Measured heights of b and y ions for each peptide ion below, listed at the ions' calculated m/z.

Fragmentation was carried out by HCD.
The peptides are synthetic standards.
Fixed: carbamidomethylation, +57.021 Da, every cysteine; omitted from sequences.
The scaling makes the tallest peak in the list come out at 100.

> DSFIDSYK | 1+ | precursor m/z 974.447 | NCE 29
[310.176,18] [y2+];
[350.135,33] [b3+];
[397.208,100] [y3+];
[463.219,27] [b4+];
[512.235,79] [y4+];
[578.246,20] [b5+];
[625.319,32] [y5+];
[665.278,39] [b6+];
[772.388,21] [y6+];
[828.341,11] [b7+];
[859.420,60] [y7+]

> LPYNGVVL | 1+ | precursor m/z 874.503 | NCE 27
[211.144,15] [b2+];
[231.170,3] [y2+];
[374.207,13] [b3+];
[488.250,32] [b4+];
[501.303,3] [y5+];
[545.272,25] [b5+];
[644.340,100] [b6+];
[664.366,3] [y6+];
[743.409,65] [b7+];
[761.419,27] [y7+]

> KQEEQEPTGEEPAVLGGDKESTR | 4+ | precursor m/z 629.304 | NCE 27
[257.161,2] [b2+];
[322.156,5] [b5++];
[363.199,2] [y3+];
[386.203,6] [b3+];
[386.677,8] [b6++];
[410.554,19] [y12+++];
[425.207,5] [y8++];
[435.204,2] [b7++];
[481.749,8] [y9++];
[485.727,5] [b8++];
[492.241,2] [y4+];
[515.246,8] [b4+];
[531.283,6] [y10++];
[566.801,6] [y11++];
[578.759,3] [b10++];
[581.623,94] [y17+++];
[615.328,100] [y12++];
[643.305,22] [b5+];
[679.849,20] [y13++];
[735.363,2] [y6+];
[744.370,12] [y14++];
[772.347,51] [b6+];
[772.881,43] [y15++];
[792.385,2] [y7+];
[823.405,19] [y16++];
[849.406,9] [y8+];
[871.931,35] [y17++];
[936.453,1] [y18++];
[962.490,6] [y9+];
[970.448,3] [b8+];
[1027.469,1] [b9+];
[1156.512,2] [b10+];
[1229.648,2] [y12+]

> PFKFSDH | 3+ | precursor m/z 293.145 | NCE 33
[156.077,100] [y1+];
[245.128,9] [b2+];
[271.104,31] [y2+];
[358.136,24] [y3+];
[505.204,25] [y4+];
[633.299,4] [y5+]